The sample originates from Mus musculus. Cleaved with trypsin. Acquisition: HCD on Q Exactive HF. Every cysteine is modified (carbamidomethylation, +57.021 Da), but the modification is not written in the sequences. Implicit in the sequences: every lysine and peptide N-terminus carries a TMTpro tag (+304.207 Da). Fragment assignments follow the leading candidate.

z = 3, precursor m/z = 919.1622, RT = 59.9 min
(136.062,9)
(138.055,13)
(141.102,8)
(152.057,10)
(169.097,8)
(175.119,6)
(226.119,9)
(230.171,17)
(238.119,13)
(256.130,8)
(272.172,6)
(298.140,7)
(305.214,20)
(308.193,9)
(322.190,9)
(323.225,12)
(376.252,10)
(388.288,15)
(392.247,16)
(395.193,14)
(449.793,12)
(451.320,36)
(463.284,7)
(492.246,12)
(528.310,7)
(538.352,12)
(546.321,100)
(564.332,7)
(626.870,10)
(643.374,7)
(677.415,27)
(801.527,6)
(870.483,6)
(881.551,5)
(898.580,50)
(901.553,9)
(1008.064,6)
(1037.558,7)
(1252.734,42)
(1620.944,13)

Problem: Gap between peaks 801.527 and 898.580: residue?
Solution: The gap amounts to 97.053; the matching residue is proline (P) at residue mass 97.053.

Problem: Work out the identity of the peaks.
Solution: 175.119 is y1 +R; 272.172 is y2 +P; 801.527 is y4 +PK; 898.580 is y5 +P; 449.793 is y5²⁺; 1252.734 is y8 +PQE; 626.870 is y8²⁺; 1620.944 is y12; 1008.064 is y16²⁺; 392.247 is b1 +S; 463.284 is b2 +A; 881.551 is y5-NH3; 546.321 is b3-H3PO4; 643.374 is b4-H3PO4; 1037.558 is b8-H3PO4; 141.102 is int(PA-CO); 169.097 is int(PA); 226.119 is int(PQ); 238.119 is int(PAS-H2O); 256.130 is int(PAS); 298.140 is int(PAE); 395.193 is int(PPAE); 492.246 is int(PPPAE); 305.214 is cleaved tag

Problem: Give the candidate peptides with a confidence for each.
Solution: SAT(ph)PPPAEPASLPQEPPKPR (prob. 0.99)